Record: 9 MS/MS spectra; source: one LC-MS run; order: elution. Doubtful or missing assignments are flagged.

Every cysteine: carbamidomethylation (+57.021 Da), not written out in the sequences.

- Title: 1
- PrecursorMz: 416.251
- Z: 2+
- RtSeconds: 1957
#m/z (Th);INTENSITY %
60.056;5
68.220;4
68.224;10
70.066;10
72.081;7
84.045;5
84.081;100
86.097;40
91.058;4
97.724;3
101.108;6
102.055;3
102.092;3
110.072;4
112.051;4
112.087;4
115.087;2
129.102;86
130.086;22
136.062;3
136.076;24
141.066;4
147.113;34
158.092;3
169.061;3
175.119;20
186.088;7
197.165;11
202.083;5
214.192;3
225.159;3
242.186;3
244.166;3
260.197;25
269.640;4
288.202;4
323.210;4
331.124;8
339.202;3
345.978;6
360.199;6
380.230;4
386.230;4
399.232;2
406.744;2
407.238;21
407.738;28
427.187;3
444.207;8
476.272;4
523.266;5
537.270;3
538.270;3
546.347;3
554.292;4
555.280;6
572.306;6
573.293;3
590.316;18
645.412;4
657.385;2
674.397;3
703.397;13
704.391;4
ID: KINESLK (45%); else KINDTLK (30%)
Assigned peaks (best match): 147.113 [y1 +K]; 260.197 [y2 +L]; 476.272 [y4 +ES]; 590.316 [y5 +N]; 703.397 [y6 +I]; 242.186 [b2 +KI]; 572.306 [b5 +NES]; 129.102 [y1-H2O]; 130.086 [y1-NH3]; 573.293 [y5-NH3]; 225.159 [b2-NH3]; 339.202 [b3-NH3]; 554.292 [b5-H2O]; 555.280 [b5-NH3]; 101.108 [a1]; 214.192 [a2]; 407.738 [prec-NH3++]; 331.124 [internal-NES]; 444.207 [internal-INES]; 84.045 [imm(E-H2O)]; 84.081 [imm(K-NH3)]; 86.097 [imm(L/I)]; 102.055 [imm(E)]

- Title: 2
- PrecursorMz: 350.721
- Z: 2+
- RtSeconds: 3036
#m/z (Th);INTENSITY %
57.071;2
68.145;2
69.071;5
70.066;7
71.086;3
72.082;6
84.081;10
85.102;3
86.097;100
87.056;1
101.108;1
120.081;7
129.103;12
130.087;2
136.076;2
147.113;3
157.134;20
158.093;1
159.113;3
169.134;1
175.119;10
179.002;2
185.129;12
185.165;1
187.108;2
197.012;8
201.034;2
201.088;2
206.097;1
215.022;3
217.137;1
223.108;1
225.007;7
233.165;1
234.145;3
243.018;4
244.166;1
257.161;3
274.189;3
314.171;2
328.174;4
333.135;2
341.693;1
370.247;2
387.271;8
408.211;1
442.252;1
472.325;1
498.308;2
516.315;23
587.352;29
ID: no reliable match

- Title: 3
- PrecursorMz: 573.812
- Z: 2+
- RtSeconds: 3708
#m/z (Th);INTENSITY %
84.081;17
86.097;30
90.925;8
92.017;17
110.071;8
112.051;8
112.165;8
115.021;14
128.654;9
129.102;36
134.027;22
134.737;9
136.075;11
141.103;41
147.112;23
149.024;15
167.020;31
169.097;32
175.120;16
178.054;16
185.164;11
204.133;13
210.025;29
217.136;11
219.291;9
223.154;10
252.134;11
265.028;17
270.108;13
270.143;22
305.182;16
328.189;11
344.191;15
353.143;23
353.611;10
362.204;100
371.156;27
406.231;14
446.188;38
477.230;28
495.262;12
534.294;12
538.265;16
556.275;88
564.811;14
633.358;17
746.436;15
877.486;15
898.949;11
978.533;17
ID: unassigned

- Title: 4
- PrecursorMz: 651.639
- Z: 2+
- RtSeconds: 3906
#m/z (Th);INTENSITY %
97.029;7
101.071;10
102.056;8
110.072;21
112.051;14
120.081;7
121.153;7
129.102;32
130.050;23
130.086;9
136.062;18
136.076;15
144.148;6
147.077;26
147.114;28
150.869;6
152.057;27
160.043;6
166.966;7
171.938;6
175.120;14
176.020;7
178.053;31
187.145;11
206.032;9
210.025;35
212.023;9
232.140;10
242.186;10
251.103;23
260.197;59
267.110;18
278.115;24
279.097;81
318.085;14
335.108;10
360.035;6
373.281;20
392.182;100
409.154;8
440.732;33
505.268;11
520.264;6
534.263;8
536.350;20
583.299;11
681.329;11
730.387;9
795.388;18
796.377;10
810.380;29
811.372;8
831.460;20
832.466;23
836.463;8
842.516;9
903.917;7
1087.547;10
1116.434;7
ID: unassigned

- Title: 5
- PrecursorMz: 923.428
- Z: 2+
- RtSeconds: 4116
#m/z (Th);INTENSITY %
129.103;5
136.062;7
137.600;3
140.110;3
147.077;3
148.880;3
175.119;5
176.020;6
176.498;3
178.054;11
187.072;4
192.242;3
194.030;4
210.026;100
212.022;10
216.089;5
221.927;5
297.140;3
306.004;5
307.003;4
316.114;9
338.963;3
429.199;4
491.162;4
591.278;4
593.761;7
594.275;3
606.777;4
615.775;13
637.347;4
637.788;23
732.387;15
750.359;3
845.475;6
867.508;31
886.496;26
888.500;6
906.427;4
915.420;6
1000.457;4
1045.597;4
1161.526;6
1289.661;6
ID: unknown

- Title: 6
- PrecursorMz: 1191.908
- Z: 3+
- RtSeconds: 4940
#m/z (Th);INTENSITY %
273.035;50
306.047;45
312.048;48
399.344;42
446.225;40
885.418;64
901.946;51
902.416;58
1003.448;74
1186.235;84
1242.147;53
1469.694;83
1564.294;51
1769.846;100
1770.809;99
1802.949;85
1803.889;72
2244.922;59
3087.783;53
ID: no confident match

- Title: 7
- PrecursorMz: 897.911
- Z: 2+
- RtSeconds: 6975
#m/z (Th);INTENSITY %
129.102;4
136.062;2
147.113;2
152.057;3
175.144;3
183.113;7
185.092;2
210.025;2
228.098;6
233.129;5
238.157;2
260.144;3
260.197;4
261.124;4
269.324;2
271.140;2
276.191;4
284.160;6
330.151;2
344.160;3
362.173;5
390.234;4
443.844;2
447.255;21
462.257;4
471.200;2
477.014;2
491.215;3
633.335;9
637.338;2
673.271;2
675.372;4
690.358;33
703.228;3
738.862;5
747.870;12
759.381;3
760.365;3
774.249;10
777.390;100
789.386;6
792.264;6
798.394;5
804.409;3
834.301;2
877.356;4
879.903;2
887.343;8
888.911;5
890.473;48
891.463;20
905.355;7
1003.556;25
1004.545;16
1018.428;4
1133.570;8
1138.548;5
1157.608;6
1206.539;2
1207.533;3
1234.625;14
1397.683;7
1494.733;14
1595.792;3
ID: no peptide assigned
Seems to contain ions of: VTTPYTEISENVSDIK [z=2] - 147.113 [y1]; 260.197 [y2]; 462.257 [y4]; 804.409 [y7]; 1133.570 [y10]; 1397.683 [y12]; 1494.733 [y13]

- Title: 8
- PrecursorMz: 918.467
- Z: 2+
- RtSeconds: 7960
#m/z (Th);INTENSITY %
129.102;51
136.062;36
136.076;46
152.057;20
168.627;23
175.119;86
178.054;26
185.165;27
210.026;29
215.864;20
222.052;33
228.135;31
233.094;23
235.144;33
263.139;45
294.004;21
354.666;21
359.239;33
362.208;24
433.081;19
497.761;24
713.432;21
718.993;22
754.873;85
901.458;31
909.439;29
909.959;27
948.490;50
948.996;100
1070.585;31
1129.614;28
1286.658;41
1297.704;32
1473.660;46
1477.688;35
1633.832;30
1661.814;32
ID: not identified

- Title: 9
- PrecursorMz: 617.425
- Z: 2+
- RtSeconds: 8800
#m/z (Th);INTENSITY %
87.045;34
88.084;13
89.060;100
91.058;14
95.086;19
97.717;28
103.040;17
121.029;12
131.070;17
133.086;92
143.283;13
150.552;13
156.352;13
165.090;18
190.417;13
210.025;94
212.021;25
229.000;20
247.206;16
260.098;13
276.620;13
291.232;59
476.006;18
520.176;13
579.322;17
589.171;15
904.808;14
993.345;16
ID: no confident match

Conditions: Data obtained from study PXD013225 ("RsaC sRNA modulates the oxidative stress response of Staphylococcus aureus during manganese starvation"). The sample was prepared from Staphylococcus aureus. Cytoplasmic protein extracts from cells grown 6 h, trypsin digestion, label-free spectral count nanoLC-MS/MS (TripleTOF 5600 or Q Exactive), in triplicate. Sample details: material: cytoplasmic proteins; method: label-free nanoLC-MS/MS. Proteins were subjected to digestion with trypsin.